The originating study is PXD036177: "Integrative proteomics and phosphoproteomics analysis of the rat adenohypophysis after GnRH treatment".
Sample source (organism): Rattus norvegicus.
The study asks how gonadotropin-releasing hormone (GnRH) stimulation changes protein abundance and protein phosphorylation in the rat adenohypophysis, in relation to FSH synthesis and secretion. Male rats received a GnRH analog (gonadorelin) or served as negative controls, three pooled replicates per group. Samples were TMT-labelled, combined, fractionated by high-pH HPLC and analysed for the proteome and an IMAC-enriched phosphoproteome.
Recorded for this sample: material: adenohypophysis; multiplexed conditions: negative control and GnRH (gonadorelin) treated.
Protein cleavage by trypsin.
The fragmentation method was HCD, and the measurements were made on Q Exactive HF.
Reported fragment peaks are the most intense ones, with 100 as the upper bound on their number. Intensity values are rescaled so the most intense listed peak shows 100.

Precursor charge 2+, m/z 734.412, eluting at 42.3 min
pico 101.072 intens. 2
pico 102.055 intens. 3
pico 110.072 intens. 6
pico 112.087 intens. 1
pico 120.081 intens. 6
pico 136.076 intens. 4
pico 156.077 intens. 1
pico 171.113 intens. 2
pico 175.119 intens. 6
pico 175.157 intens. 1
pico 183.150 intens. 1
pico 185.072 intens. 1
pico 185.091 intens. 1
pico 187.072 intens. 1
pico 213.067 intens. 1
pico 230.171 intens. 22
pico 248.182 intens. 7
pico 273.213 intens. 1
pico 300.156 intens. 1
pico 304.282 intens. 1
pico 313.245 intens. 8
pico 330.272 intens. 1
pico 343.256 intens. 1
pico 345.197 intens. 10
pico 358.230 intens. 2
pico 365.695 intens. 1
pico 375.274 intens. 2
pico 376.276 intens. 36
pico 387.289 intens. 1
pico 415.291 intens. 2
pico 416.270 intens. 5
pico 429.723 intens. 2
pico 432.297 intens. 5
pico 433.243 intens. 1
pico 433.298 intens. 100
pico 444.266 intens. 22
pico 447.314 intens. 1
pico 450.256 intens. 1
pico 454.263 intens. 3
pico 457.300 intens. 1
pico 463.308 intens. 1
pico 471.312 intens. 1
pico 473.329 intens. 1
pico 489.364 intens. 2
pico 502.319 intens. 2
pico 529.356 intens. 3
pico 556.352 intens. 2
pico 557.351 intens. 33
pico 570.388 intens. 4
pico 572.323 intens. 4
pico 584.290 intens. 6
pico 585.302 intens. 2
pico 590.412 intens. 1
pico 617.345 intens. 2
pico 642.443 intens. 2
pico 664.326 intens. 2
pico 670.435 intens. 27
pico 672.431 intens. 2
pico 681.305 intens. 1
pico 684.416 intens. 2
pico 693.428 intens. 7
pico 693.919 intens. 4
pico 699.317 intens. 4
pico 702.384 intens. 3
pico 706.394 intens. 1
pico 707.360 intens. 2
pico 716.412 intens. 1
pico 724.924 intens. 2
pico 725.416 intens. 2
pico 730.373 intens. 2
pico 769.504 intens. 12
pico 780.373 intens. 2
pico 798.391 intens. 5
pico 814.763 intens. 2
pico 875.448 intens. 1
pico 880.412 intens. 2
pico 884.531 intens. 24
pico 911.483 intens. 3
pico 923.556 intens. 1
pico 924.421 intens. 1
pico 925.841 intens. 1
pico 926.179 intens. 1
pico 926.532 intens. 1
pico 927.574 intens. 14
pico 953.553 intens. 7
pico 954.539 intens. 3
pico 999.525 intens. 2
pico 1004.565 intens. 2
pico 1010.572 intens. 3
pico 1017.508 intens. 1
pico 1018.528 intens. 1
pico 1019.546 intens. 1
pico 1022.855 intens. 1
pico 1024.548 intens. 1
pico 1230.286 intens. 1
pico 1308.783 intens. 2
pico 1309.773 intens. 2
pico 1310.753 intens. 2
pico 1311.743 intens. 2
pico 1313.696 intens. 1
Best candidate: [TMT6plex]-DVIIVDC[Trioxidation]GK[TMT6plex]
Match probability: 90%
Alternatives: none found
Molecular formula: C57[13C]8H112N12[15N]2O21S | Theoretical neutral mass: 1466.8056 Da | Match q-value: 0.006 | Protein: Peptidyl-prolyl cis-trans isomerase B (Ppib, P24368) | Protein's organism: Rattus norvegicus
Assignments: 433.298 [y2]; 376.276 [y1]; 557.351 [b3]; 670.435 [b4]; 884.531 [b6]; 444.266 [b2]; 230.171 [cleaved tag]; 769.504 [b5]; 345.197 [b1]; 584.290 [y3]; 798.391 [y5]; 416.270 [a2]; 699.317 [y4]; 529.356 [a3]; 642.443 [a4]; 780.373 [y5-H2O]; 1024.548 [y7]; 681.305 [y4-H2O]; 1017.508 [b7-H2O]